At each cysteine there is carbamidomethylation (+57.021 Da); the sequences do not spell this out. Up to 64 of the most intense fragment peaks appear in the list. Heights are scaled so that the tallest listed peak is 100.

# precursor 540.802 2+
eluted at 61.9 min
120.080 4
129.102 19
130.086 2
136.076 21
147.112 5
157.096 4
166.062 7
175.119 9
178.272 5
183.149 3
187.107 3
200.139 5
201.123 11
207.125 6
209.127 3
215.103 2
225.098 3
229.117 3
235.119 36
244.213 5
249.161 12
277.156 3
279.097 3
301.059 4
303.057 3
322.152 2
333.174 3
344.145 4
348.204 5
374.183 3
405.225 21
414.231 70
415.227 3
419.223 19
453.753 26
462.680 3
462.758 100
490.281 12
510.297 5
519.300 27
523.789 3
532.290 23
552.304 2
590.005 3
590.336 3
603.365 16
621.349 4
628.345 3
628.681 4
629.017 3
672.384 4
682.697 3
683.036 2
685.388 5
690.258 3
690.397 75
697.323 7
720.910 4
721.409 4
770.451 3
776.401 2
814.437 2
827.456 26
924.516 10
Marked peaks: 175.119 [y1 +R], 490.281 [y4 +AMI], 603.365 [y5 +L], 690.397 [y6 +S], 827.456 [y7 +H], 414.231 [y7++], 924.516 [y8 +P], 462.758 [y8++], 157.096 [b1 +(carb)-L], 672.384 [y6-H2O], 405.225 [y7-H2O++], 129.102 [a1], 532.290 [prec-NH3++], 201.123 [SL internal], 207.125 [PH-CO internal], 225.098 [HS internal], 235.119 [PH internal], 322.152 [PHS internal]
Interpretation: (carb)-LPHSLAMIR
Est. probability: 80%
Neutral mass: 1079.589 Da

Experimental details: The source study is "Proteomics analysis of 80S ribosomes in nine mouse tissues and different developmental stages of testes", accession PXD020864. In terms of species, the sample is from Mus musculus. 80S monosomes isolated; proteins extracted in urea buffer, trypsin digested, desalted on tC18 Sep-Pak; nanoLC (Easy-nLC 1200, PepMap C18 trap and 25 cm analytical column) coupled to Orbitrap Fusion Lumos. The sample: material: kidney; time: adult; extract: 80S ribosome (monosome) proteins. enzyme=trypsin. Acquired on Orbitrap Fusion Lumos with HCD.